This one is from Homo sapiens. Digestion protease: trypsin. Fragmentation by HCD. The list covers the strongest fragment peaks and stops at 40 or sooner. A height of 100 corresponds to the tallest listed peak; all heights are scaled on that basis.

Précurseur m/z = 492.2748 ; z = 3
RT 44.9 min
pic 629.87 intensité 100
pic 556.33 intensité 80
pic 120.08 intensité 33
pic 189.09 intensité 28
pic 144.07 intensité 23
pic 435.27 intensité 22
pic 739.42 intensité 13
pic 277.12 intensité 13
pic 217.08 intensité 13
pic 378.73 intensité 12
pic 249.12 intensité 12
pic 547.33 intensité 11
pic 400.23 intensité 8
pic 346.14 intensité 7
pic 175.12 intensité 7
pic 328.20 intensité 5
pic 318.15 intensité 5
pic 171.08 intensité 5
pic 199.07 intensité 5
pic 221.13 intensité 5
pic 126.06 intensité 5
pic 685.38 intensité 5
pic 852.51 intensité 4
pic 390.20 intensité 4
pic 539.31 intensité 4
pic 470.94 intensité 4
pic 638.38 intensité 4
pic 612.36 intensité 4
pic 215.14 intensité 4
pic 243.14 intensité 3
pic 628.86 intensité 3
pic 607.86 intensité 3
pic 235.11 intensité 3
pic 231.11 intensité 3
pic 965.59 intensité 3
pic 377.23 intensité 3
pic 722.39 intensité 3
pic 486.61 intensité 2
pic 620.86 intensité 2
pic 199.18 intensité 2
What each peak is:
F immonium: 120.08
y1: 175.12
a2: 189.09
b2-H2O: 199.07
internal-IT: 215.14
b2: 217.08
internal-TF-CO: 221.13
internal-TF-H2O: 231.11
internal-EL: 243.14
internal-TF: 249.12
internal-FE: 277.12
y5(2+): 328.20
b3-H2O: 346.14
y6(2+): 378.73
internal-FEL: 390.20
y3: 400.23
y7(2+): 435.27
y4-NH3: 539.31
y9-H2O(2+): 547.33
y4: 556.33
y10-H2O(2+): 620.86
y10(2+): 629.87
y5-NH3: 638.38
y6-NH3: 739.42
y7-NH3: 852.51
y8-NH3: 965.59
First choice: N(deam)TFELITVRPQR
Certainty: 99%
Other contenders: none in contention
Modifications: deamidation on N1
Precursor error: +5.8 ppm
Matched intensity: 86%
Measured neutral mass: 1473.803 Da